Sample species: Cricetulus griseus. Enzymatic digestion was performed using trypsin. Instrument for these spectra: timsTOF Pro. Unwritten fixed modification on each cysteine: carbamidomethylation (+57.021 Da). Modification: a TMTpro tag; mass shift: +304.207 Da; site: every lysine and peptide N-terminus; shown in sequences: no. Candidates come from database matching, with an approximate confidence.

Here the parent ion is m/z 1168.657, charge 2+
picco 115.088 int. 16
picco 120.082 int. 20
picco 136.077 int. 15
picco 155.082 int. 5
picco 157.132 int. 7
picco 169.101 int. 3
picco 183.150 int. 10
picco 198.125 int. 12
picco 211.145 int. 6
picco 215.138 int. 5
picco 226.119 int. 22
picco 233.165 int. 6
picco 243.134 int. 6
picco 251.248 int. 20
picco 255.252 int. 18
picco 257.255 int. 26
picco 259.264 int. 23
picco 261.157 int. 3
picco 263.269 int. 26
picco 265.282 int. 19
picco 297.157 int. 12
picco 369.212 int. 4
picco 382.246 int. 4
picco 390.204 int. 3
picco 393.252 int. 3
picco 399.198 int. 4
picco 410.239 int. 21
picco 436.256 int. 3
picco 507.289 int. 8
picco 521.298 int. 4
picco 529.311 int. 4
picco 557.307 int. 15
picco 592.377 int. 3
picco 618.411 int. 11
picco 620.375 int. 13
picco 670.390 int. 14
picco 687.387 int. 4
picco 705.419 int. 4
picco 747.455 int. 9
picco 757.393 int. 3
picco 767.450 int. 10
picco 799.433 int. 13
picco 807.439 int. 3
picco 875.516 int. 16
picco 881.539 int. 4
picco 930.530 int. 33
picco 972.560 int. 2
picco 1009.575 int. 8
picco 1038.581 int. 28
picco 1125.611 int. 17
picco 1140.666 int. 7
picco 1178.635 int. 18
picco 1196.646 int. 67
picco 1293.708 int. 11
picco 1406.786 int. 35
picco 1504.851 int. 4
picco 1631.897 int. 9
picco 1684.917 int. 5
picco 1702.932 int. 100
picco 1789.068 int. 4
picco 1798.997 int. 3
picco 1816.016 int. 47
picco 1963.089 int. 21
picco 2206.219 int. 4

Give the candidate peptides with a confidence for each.
SLIEQYSAPLPQAIFLEL (prob. 0.99)

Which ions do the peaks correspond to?
120.082 F immonium | 136.077 Y immonium | 183.150 int PL-CO | 198.125 int PQ-CO | 211.145 int PL | 226.119 int PQ | 243.134 y2-H2O+ | 297.157 int PQA | 369.212 int SAPL | 390.204 int FLE | 410.239 int LPQA | 436.256 int PLPQ | 507.289 int PLPQA | 521.298 y4+ | 557.307 int PQAIF | 618.411 b3+ | 620.375 int PLPQAI | 670.390 int PQAIFL | 705.419 y6+ | 747.455 b4+ | 875.516 b5+ | 930.530 y8+ | 1038.581 b6+ | 1125.611 b7+ | 1140.666 y10+ | 1178.635 b8-H2O+ | 1196.646 b8+ | 1293.708 b9+ | 1406.786 b10+ | 1631.897 b12+ | 1684.917 b13-H2O+ | 1702.932 b13+ | 1798.997 b14-NH3+ | 1816.016 b14+ | 1963.089 b15+

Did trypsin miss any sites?
Missed cleavages: none.

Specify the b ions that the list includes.
b3, b4, b5, b6, b7, b8, b9, b10, b12, b13, b14 and b15.

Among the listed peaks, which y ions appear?
y4, y6, y8 and y10.